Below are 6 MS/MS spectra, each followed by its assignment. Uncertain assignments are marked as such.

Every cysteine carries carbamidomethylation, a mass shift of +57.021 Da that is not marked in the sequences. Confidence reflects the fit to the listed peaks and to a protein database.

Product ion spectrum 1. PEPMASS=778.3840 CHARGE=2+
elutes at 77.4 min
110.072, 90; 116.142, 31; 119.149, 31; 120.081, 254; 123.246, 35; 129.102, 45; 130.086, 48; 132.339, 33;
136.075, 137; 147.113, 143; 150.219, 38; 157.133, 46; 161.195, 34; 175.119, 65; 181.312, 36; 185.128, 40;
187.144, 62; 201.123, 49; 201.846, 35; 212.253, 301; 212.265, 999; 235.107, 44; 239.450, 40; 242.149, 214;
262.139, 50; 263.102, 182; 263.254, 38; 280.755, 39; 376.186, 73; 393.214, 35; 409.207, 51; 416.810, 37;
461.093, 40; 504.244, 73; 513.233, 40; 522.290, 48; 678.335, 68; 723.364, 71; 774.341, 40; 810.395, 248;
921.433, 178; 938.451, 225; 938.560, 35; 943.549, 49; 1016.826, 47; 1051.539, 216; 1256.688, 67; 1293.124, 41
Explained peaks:
120.081 → imm F
129.102 → y1-18
130.086 → y1-17
147.113 → y1
235.107 → a2
262.139 → y2
263.102 → b2
376.186 → b3
409.207 → y3
522.290 → y4
723.364 → y6
810.395 → y7
921.433 → y8-17
938.451 → y8
1051.539 → y9
Proposed peptide: FDLQ(deam)IQSSNLFDK
Confidence in the match: 0.65
Competing matches: FDLQIQSSNLFDK as its M+1 isotope (0.35)
Deamidation and a 13C precursor both add about 1 Da.
Organism: Homo sapiens

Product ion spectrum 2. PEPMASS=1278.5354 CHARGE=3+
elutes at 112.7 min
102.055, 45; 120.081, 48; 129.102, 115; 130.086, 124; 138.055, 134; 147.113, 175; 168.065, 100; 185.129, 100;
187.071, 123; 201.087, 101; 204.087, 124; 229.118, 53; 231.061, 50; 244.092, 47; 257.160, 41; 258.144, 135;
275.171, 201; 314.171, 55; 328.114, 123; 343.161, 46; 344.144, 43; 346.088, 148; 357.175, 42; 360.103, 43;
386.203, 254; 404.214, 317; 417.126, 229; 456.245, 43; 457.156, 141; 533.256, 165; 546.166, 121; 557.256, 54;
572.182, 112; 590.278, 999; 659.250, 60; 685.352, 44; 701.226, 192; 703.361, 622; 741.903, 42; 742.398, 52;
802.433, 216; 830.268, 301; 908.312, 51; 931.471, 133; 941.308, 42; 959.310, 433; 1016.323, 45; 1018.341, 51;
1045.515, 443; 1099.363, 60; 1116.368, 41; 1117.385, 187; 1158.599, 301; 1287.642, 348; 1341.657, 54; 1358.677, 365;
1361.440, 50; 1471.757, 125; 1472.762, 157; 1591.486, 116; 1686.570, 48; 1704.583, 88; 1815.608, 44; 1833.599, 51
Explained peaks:
102.055 → imm E
129.102 → y1-18
130.086 → y1-17
147.113 → y1
185.129 → int. LA
187.071 → int. EG
201.087 → int. EA
229.118 → int. DL
231.061 → int. DD
244.092 → int. NE
257.160 → y2-18
258.144 → y2-17
275.171 → y2
314.171 → int. LEA
328.114 → b3
343.161 → int. NEV
344.144 → int. DDL
346.088 → int. DDD
357.175 → int. ELN
360.103 → int. DED
386.203 → y3-18
404.214 → y3
417.126 → int. ADDD
456.245 → int. LNEV
457.156 → b4
533.256 → y4
572.182 → b5
590.278 → y5
685.352 → y6-18
701.226 → b6
703.361 → y6
802.433 → y7
830.268 → b7
931.471 → y8
941.308 → b8-18
959.310 → b8
1016.323 → b9
1045.515 → y9
1099.363 → b10-18
1117.385 → b10
1158.599 → y10
1287.642 → y11
1341.657 → y12-17
1358.677 → y12
1361.440 → b12
1471.757 → y13
1472.762 → y13 M+1
1686.570 → b15-18
1704.583 → b15
1815.608 → b16-18
Proposed peptide: DPDEDEEEGTDEDDLEADDDLLAELNEVLGEEQK
Confidence in the match: 0.99
Modifications: none
Matched intensity: 89%
Organism: Homo sapiens

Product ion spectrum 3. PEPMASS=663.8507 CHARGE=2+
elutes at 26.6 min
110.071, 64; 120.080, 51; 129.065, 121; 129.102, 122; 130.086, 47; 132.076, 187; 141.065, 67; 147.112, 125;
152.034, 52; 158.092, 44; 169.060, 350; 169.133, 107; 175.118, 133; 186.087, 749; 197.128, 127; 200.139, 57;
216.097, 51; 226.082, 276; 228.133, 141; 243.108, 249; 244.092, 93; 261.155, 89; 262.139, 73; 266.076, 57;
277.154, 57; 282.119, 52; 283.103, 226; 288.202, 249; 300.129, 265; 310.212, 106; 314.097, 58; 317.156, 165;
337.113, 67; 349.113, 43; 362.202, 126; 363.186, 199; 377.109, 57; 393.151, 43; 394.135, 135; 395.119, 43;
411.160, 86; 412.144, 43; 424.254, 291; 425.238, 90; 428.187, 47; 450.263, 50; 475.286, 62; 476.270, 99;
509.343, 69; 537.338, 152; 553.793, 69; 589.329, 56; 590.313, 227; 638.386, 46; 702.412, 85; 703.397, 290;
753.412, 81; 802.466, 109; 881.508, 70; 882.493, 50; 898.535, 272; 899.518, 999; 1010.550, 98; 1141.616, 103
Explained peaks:
129.102 → y1-18
130.086 → y1-17
147.112 → y1
158.092 → a2
169.060 → b2-17
169.133 → int. PV-28
186.087 → b2
197.128 → int. PV
200.139 → int. LN-28
228.133 → int. LN
243.108 → int. QN
262.139 → y2
282.119 → b3-18
283.103 → b3-17
300.129 → b3
310.212 → int. PVL
363.186 → y3
411.160 → b4-17
424.254 → int. PVLN
428.187 → b4
450.263 → y8(2+)
476.270 → y4
537.338 → int. PVLNI
590.313 → y5
638.386 → int. PVLNIT
703.397 → y6
802.466 → y7
881.508 → y8-18
882.493 → y8-17
899.518 → y8
1010.550 → y9-17
1141.616 → y10
Proposed peptide: GQNQPVLNITN(deam)K
Confidence in the match: 0.60
Competing matches: GQNQPVLN(deam)ITNK (0.35)
Positional isomers that this scan does not fully resolve.
Organism: Homo sapiens

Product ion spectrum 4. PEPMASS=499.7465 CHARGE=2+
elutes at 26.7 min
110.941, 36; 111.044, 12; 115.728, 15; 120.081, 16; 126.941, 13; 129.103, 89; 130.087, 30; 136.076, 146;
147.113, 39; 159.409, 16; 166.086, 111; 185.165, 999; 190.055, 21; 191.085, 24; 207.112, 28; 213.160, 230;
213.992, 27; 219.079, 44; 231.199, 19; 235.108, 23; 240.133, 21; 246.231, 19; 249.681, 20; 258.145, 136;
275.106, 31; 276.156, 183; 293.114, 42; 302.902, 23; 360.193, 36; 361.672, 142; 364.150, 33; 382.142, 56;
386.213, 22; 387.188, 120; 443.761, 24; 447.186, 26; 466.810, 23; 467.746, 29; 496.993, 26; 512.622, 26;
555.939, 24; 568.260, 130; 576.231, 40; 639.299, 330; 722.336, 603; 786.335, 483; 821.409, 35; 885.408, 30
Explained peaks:
129.103 → y1-18
130.087 → y1-17
136.076 → imm Y
147.113 → y1
185.165 → a2
191.085 → int. M(ox)A-28
207.112 → int. AY-28
213.160 → b2
219.079 → int. M(ox)A
235.108 → int. AY
258.145 → y2-18
276.156 → y2
293.114 → int. YE
360.193 → b3
364.150 → int. AYE
382.142 → int. M(ox)AY
387.188 → y3-18
467.746 → precursor-64(2+)
568.260 → y4
639.299 → y5
722.336 → y6-64
786.335 → y6
821.409 → y7-64
885.408 → y7
Proposed peptide: LVM(ox)AYEEK
Confidence in the match: 0.99
Modifications: oxidation on M3
Matched intensity: 84%
Organism: Homo sapiens

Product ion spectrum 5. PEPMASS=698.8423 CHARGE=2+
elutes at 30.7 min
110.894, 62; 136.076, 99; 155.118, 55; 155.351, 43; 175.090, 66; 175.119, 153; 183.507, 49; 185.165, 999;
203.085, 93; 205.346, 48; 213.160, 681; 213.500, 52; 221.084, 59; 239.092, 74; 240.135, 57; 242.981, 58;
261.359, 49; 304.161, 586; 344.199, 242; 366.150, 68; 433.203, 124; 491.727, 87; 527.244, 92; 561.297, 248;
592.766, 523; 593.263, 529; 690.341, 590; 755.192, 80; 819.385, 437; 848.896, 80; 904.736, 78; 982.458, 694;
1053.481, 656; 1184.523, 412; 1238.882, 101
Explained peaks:
136.076 → imm Y
175.090 → int. MA-28
175.119 → y1
185.165 → a2
203.085 → int. MA
213.160 → b2
304.161 → y2
344.199 → b3
366.150 → int. MAY
433.203 → y3
491.727 → y7(2+)
527.244 → y8(2+)
561.297 → y4
592.766 → y9(2+)
593.263 → y9(2+) M+1
690.341 → y5
819.385 → y6
1053.481 → y8
1184.523 → y9
Proposed peptide: LVMAYEEKEER
Confidence in the match: 0.99
Modifications: none
Matched intensity: 80%
Organism: Homo sapiens

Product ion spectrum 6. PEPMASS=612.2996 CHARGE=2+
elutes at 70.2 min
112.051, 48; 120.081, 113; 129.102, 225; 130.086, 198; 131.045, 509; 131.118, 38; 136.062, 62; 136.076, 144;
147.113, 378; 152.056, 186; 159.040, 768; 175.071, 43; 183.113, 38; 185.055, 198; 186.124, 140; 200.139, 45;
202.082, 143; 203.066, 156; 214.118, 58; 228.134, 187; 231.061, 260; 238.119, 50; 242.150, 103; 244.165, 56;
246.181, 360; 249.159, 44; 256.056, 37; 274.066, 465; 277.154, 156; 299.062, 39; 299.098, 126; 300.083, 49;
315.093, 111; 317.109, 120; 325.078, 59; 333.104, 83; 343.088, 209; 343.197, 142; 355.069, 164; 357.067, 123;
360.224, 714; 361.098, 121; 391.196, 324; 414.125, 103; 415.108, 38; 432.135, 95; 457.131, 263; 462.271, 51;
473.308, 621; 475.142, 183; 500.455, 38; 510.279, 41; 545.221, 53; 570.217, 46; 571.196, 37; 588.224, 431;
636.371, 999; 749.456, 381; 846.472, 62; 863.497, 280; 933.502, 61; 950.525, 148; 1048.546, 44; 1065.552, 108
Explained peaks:
129.102 → y1-18
130.086 → y1-17
131.045 → a1
136.076 → imm Y
147.113 → y1
159.040 → b1
175.071 → int. DS-28
185.055 → int. DS-18
186.124 → int. NV-28
200.139 → int. NL-28
202.082 → int. SN
203.066 → int. DS
214.118 → int. NV
228.134 → int. NL
246.181 → y2
249.159 → int. LY-28
256.056 → b2-18
274.066 → b2
277.154 → int. LY
299.098 → int. DSN-18
317.109 → int. DSN
333.104 → a3
343.088 → b3-18
343.197 → y3-17
360.224 → y3
361.098 → b3
391.196 → int. NLY
457.131 → b4-18
473.308 → y4
475.142 → b4
570.217 → b5-18
571.196 → b5-17
588.224 → b5
636.371 → y5
749.456 → y6
846.472 → y7-17
863.497 → y7
933.502 → y8-17
950.525 → y8
1065.552 → y9
Proposed peptide: (carb)-DDSNLYINVK
Confidence in the match: 0.99
Modifications: carbamylation on the N-terminus
Matched intensity: 83%
Organism: Homo sapiens

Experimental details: The biological material was derived from Homo sapiens. Digestion enzyme: trypsin. Peptide fragmentation: HCD.